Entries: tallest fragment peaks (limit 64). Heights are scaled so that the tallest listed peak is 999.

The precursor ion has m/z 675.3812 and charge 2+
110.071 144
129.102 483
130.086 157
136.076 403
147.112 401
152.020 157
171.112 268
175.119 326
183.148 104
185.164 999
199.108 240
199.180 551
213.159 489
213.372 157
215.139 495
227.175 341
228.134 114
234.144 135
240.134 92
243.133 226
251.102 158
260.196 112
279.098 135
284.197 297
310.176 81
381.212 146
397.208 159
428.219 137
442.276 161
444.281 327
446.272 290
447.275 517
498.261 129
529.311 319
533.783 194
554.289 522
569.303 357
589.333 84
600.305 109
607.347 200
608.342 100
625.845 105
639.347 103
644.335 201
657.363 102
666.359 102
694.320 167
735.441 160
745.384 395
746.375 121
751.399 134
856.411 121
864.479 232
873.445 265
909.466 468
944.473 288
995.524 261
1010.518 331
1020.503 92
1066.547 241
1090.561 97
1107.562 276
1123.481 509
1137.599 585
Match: VIAAMEKYPSLK
Probability: 0.99
Lower-ranked matches: none
Modifications: none | Elemental formula: C62H104N14O17S | Calculated monoisotopic mass: 1348.7425 Da | Precursor mass error: +4.0 ppm | Intensity explained: 38% | Bond coverage: 10 of 11 | Precursor neutral mass: 1348.748 Da
Interpreted peaks: y(1)-H2O = 129.10, y(1)-NH3 = 130.09, imm(Y) = 136.08, y(1) = 147.11, a(2) = 185.16, b(2) = 213.16, y(2) = 260.20, b(3) = 284.20, y(4) = 444.28, y(8)(2+) = 498.26, y(9)(2+) = 533.78, y(10)(2+) = 569.30, y(5)-H2O = 589.33, y(5) = 607.35, y(11)(2+) = 625.85, y(6) = 735.44, y(7) = 864.48, y(8) = 995.52, b(10) = 1090.56, y(10) = 1137.60

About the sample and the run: Sample species: Maribacter sp. MAR_2009_72. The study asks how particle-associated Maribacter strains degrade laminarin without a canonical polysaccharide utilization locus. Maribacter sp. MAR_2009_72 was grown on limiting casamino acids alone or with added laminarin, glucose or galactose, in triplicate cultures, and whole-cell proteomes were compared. Sample conditions: strain: MAR_2009_72 (DSM 29384); material: cells; medium: HaHa_100V with 0.3 g/L casamino acids; treatment: galactose; dose: 2 g/L; time: harvest at OD600 0.25. The peptides result from digestion with trypsin. Acquisition details: instrument Q Exactive HF, fragmentation HCD.